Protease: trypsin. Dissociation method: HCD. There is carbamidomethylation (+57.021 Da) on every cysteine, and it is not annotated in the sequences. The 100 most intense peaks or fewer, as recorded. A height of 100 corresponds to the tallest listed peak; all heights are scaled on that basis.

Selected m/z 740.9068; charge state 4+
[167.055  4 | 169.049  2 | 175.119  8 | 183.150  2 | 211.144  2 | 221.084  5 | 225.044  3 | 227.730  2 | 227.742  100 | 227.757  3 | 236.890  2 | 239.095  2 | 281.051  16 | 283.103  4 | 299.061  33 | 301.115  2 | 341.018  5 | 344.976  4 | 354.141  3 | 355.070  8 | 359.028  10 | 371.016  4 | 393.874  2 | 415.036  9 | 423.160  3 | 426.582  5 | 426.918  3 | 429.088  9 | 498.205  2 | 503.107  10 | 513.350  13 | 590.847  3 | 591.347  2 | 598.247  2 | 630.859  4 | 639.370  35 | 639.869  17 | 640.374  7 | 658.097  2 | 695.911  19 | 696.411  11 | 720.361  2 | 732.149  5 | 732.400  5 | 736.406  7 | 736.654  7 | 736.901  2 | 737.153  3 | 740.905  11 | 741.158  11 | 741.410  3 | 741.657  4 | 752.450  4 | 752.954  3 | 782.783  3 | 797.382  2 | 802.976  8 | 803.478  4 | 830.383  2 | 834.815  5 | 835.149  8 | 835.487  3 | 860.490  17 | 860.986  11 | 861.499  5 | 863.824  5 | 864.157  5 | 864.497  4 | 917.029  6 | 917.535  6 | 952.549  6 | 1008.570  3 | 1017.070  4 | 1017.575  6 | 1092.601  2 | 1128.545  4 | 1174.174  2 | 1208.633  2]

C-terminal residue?
R, that is, arginine.

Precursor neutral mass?
Multiplying (m/z − 1.00728) by 4 gives a neutral mass of 2959.598 Da.

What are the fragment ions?
639.370 y11^2, 695.911 y12^2, 860.490 y15^2, 639.869 y11^2+i, 513.350 y4, 740.905 precursor^4, 741.158 precursor^4+i, 696.411 y12^2+i, 860.986 y15^2+i, 835.149 y23^3+i, 175.119 y1, 802.976 y14^2, 736.406 precursor-H2O^4, 736.654 precursor-NH3^4, 640.374 y11^2+2i, 1017.575 y18^2+i, 917.535 y16^2+i, 917.029 y16^2, 952.549 y17^2, 426.582 y11^3, 863.824 y24^3, 864.157 y24^3+i, 834.815 y23^3, 864.497 y24^3+2i, 283.103 b3-H2O, 1017.070 y18^2, 741.657 precursor^4+3i, 752.450 y13^2, 803.478 y14^2+i, 630.859 y11-NH3^2, 1128.545 b12, 835.487 y23^3+2i, 354.141 b4-H2O, 590.847 y10^2, 782.783 y21^3, 752.954 y13^2+i, 741.410 precursor^4+2i, 426.918 y11^3+i, 737.153 precursor-NH3^4+2i, 736.901 precursor-NH3^4+i, 591.347 y10^2+i, 797.382 b9-H2O, 598.247 b7-NH3, 301.115 b3

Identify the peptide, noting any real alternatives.
1) EGNASGVSLLEALDTILPPTRPTDKPLR (99%)